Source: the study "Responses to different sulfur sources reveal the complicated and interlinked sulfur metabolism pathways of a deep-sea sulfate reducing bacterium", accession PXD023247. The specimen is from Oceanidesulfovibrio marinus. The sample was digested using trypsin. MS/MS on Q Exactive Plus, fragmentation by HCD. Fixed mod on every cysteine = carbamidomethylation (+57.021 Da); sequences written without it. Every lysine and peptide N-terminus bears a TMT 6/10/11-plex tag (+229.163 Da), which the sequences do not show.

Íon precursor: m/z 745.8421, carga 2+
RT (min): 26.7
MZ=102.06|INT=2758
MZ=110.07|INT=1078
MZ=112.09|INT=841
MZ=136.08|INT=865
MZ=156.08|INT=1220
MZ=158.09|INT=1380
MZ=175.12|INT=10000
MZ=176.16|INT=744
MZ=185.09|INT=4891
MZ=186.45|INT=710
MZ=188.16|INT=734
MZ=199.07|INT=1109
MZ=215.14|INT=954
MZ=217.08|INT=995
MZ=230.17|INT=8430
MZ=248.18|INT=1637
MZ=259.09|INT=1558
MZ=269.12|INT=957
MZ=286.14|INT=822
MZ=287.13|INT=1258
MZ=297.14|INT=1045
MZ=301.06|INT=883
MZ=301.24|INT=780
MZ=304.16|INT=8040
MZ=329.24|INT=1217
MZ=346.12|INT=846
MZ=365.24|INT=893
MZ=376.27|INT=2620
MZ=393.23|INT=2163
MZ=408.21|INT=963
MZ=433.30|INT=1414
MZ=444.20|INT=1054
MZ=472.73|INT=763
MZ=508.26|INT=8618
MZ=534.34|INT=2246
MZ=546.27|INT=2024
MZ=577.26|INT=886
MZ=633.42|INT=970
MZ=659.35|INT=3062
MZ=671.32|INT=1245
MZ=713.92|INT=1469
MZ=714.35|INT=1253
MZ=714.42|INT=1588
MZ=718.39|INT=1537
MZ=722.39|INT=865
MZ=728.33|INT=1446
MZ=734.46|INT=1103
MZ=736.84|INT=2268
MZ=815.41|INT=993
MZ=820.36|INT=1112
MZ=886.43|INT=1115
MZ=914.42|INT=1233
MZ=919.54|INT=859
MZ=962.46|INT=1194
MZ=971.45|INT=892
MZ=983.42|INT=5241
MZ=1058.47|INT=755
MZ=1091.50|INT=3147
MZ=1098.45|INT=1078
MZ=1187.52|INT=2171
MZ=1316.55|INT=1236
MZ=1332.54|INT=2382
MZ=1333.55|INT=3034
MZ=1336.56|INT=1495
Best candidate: YDYGWGSEER
Confidence in the match: high
Elemental formula: C64[13C]4H92N15[15N]O22 | Precursor error: +1.3 ppm | Intensity explained: 56% | Bonds covered: 8 of 9 | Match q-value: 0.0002 | Measured neutral mass: 1489.670 Da | Order not shown by the fragments: G4-W5
Fragment assignments:
102.06  imm(E)
112.09  imm(R-NH3)
136.08  imm(Y)
158.09  y1-NH3
175.12  y1
199.07  SE-H2O internal
217.08  SE internal
230.17  cleaved tag
259.09  EE internal
287.13  y2-NH3
304.16  y2
346.12  SEE internal
365.24  a1
393.23  b1
508.26  b2
577.26  y5
671.32  b3
736.84  prec-H2O++
820.36  y7
886.43  a5
914.42  b5
971.45  b6
983.42  y8
1058.47  b7
1098.45  y9
1187.52  b8
1316.55  b9